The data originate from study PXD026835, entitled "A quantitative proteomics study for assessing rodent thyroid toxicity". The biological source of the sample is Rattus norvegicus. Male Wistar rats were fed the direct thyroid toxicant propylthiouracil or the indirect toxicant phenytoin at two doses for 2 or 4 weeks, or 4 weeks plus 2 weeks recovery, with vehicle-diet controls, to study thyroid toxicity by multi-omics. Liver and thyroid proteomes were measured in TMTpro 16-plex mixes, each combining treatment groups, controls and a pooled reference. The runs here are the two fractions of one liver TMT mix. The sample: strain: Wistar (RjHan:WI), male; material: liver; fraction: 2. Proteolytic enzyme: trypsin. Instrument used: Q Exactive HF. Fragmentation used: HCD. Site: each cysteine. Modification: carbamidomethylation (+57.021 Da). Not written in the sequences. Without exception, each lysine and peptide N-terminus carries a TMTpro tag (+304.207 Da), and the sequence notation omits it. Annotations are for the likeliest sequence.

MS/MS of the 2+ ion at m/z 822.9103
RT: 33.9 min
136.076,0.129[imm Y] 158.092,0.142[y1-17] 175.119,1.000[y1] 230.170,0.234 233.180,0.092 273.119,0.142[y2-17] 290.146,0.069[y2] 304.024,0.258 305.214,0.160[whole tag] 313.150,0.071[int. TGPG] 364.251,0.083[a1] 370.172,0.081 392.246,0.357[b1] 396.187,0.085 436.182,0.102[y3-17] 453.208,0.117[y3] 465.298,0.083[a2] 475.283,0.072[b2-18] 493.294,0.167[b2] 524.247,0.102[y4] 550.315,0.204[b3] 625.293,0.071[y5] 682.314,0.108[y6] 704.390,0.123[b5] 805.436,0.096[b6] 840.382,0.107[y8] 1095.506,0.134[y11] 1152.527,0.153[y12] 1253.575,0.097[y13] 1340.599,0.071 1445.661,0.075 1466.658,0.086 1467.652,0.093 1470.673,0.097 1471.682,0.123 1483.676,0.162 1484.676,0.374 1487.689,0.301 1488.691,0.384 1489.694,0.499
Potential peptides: {"STGPGTGTGTAYDR": 0.99}
PTMs: only the fixed ones | Formula: C62[13C]7H110N18[15N]2O26 | Share of listed intensity explained: 56% | Bonds covered: 11 of 13 | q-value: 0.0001 | Source protein: Claudin-3 (Cldn3, Q63400) | Organism: Rattus norvegicus | Observed mass: 1643.806 Da